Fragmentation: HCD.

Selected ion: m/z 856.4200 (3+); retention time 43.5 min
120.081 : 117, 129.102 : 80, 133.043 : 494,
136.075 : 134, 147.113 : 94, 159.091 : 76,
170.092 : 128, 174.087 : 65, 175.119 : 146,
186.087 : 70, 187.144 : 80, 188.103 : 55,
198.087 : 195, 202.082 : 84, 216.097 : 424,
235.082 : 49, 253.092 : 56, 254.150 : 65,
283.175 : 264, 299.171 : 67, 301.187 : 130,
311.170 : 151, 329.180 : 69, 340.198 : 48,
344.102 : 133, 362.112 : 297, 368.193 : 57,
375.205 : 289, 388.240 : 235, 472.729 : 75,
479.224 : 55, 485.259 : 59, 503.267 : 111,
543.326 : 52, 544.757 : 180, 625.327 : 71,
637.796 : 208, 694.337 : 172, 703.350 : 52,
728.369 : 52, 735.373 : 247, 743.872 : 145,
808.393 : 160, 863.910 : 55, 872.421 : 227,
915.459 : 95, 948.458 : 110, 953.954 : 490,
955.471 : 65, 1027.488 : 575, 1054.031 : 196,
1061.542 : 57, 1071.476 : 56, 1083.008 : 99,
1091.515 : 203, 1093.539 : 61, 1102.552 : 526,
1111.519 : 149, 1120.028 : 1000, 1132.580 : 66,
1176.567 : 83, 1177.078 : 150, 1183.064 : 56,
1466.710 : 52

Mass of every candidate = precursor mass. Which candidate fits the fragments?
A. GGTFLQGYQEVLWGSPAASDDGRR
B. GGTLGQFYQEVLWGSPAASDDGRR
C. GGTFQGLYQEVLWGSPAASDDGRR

Candidate B: GGTLGQFYQEVLWGSPAASDDGRR. Matched b and y ions per candidate: 13 for A, 17 for B and 13 for C.

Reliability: 0.90
Assignments: 175.119 y1 +R, 388.240 y3 +GR, 503.267 y4 +D, 472.729 y9++, 544.757 y11++ +GS, 637.796 y12++ +W, 694.337 y13++ +L, 743.872 y14++ +V, 808.393 y15++ +E, 872.421 y16++ +Q, 953.954 y17++ +Y, 1027.488 y18++ +F, 1091.515 y19++ +Q, 1120.028 y20++ +G, 1176.567 y21++ +L, 216.097 b3 +GGT, 329.180 b4 +L, 485.259 y4-H2O, 1071.476 y11-NH3, 863.910 y16-NH3++, 1083.008 y19-NH3++, 1111.519 y20-NH3++, 198.087 b3-H2O, 311.170 b4-H2O, 368.193 b5-H2O, 188.103 a3, 301.187 a4, 186.087 internal GQ, 299.171 internal LGQ, 120.081 immonium F, 136.075 immonium Y, 159.091 immonium W, 1177.078 y21++ 13C